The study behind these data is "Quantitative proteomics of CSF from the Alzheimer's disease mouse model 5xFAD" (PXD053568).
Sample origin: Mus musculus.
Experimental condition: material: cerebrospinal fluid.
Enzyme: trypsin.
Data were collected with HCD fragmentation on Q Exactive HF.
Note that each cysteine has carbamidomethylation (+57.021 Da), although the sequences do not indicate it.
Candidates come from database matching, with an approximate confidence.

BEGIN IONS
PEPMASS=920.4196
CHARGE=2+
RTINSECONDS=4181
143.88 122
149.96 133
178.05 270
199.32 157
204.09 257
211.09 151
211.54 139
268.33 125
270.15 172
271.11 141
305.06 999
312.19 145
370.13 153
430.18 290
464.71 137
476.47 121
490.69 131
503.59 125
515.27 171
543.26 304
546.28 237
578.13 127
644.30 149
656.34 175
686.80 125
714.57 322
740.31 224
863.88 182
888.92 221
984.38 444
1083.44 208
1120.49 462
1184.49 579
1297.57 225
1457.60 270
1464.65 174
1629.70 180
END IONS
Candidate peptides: {"IPTACITVEDAEMM[Oxidation]SR": "50%", "IPTACITVEDAEM[Oxidation]MSR": "50%"}
From protein: Carboxypeptidase Q (Cpq, Q9WVJ3)
Residues: 227-242
Taxon: Mus musculus
Neutral mass: 1838.825 Da
Peaks accounted for, assuming the first:
| m/z | ion |
|---|---|
| 740.31 | y6 |
| 984.38 | y8 |
| 1083.44 | y9 |
| 1184.49 | y10 |
| 1297.57 | y11 |
| 1457.60 | y12 |
| 1629.70 | y14 |
| 863.88 | y15²⁺ |
| 312.19 | b3 |
| 543.26 | b5 |
| 656.34 | b6 |
| 1120.49 | y10-CH4SO |
| 1464.65 | y13-CH4SO |
| 515.27 | a5 |
| 270.15 | int PTA |
| 430.18 | int PTAC |
| 644.30 | int PTACIT |